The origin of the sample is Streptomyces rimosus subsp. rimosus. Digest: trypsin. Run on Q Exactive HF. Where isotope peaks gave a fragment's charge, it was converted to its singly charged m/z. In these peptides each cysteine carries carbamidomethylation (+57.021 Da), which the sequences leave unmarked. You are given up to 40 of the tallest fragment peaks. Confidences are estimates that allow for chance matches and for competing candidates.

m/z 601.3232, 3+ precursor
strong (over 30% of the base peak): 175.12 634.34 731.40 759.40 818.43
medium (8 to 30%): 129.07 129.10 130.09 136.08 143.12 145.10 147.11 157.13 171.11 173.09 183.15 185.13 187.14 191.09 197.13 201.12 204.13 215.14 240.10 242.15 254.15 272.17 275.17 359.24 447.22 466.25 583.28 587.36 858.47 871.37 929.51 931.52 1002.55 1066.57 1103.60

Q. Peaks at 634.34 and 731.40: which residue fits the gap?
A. For a gap of 97.06, the match is proline (P), with residue mass 97.05.

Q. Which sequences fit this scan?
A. TADGVAALTAISPPAPGHR, confident, 99%

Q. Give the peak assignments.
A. y7 = 731.40, y1 = 175.12, y8 = 818.43, y6 = 634.34, a2 = 145.10, internal AL = 185.13, internal AL-CO = 157.13, b2 = 173.09, y9 = 931.52, y11 = 1103.60, y4 = 466.25, internal VA-CO = 143.12, y10 = 1002.55, internal LT-CO = 187.14, internal LT = 215.14, internal IS = 201.12, internal LT-H2O = 197.13, internal VAA = 242.15, internal VA = 171.11

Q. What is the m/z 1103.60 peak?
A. Peak m/z 1103.60 -> y11: the last 11 residues (TAISPPAPGHR), charge 1+.

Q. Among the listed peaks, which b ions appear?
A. b2.

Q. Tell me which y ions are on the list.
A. y1, y4, y6, y7, y8, y9, y10 and y11.

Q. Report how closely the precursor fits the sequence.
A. The calculated m/z equals 601.3234; accordingly, the error equals -0.3 ppm.